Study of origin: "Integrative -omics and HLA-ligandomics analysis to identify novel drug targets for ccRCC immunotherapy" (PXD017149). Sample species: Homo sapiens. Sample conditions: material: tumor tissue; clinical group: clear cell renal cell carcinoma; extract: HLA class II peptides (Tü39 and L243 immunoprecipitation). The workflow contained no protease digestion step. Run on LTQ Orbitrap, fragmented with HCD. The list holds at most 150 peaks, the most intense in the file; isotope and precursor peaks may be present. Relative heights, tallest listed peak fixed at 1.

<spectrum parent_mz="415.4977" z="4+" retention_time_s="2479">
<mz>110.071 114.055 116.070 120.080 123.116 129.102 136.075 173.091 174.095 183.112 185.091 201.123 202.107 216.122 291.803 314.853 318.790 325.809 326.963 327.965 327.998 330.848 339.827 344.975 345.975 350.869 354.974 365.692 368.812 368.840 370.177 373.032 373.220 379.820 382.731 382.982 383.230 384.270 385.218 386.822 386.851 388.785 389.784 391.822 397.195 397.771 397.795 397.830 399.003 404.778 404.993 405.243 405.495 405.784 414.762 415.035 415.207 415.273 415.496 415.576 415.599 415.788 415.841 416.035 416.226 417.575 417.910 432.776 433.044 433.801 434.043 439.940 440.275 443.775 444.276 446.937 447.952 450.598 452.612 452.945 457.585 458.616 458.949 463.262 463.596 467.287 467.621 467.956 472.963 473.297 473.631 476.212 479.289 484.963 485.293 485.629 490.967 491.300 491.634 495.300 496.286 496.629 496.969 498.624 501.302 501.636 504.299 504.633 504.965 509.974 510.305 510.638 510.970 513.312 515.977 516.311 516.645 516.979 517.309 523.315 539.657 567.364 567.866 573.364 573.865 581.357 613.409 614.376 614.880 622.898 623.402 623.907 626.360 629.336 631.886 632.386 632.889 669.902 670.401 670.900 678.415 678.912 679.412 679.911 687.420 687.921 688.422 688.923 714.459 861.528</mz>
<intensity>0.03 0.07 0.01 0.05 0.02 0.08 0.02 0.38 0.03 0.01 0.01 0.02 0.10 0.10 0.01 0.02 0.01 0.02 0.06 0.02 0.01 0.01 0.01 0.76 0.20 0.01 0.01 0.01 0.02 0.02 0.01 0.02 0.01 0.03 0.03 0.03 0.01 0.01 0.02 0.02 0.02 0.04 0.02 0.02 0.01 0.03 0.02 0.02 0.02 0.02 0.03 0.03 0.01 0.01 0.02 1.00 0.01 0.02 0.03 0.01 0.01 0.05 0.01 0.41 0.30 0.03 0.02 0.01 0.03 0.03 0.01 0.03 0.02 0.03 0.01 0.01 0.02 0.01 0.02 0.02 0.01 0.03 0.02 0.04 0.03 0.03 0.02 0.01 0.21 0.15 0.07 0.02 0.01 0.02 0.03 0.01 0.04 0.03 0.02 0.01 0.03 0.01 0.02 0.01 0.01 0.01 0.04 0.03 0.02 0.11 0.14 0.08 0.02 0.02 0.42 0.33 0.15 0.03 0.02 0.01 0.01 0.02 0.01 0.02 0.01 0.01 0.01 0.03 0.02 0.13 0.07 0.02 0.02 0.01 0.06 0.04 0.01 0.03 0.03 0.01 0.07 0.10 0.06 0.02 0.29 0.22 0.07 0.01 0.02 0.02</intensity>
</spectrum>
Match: (+42.01)-AEVRKFTKRLSKPG
Match confidence: very high
Modifications: acetylation on the N-terminus
Formula: C74H127N23O20
Protein: Dedicator of cytokinesis protein 11 (DOCK11, Q5JSL3)
Location: 2-15
Observed mass: 1657.962 Da
Order taken from the database: T7-R9, L10-K12, P13-G14
Assignments:
- b1, 114.055
- F immonium, 120.080
- y2, 173.091
- y2 M+1, 174.095
- y12++++, 354.974
- internal VRK, 384.270
- internal EVR, 385.218
- parent++++, 415.496
- y11+++, 439.940
- y11+++ M+1, 440.275
- y8++, 443.775
- y8++ M+1, 444.276
- y12+++, 472.963
- y12+++ M+1, 473.297
- y12+++ M+2, 473.631
- y5, 501.302
- internal EVRK, 513.312
- y13+++, 515.977
- y13+++ M+1, 516.311
- y13+++ M+2, 516.645
- y13+++ M+3, 516.979
- y10++, 581.357
- b5, 626.360